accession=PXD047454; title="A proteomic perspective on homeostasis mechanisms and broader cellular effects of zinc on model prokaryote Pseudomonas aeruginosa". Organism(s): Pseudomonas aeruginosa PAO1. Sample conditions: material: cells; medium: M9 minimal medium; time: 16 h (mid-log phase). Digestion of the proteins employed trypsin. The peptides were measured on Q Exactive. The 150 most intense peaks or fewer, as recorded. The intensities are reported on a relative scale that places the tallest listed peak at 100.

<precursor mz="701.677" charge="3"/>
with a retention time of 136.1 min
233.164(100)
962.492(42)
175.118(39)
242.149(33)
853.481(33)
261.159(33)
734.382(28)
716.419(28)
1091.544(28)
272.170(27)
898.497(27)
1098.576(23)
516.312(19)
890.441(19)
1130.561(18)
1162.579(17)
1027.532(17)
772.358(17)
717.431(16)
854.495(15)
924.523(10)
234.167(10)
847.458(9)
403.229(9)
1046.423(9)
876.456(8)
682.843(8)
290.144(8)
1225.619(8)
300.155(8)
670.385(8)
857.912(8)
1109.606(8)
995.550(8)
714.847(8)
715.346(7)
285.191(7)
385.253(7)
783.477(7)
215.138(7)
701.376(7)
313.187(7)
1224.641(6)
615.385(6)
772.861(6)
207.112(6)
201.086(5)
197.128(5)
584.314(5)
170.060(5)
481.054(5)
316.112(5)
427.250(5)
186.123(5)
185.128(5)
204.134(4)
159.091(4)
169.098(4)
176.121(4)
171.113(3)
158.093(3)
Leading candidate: FLEGLDGM(+15.99)DNAAHTVLLDR, very high
Modifications: oxidation on M8
Matched intensity: 45%
Bonds covered: 14 of 18
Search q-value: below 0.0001
Protein match: WG repeat-containing protein (PA3716, Q9HXS5)
Residues whose order the peaks leave open: F1-L2, E3-L5, G7-M8
Fragment annotation:
- y1-NH3, 158.093
- int. GL, 171.113
- y1, 175.118
- y1 isotope, 176.121
- a2, 233.164
- a2 isotope, 234.167
- b2, 261.159
- y2, 290.144
- int. LEG, 300.155
- y3, 403.229
- y7 2+, 427.250
- y4, 516.312
- y5, 615.385
- y13-CH4SO 2+, 682.843
- y13 2+, 714.847
- y13 2+ isotope, 715.346
- y6, 716.419
- y14 2+, 772.358
- y14 2+ isotope, 772.861
- y7, 853.481
- y8, 924.523
- y9, 995.550
- y10, 1109.606
- y11, 1224.641
Looks chimeric with: AGLAEDLTM(+15.99)TLPR (2+), giving b3 242.149, y2 272.170, b4 313.187, y3 385.253, y6 734.382, y8 962.492, y9 1091.544, y10 1162.579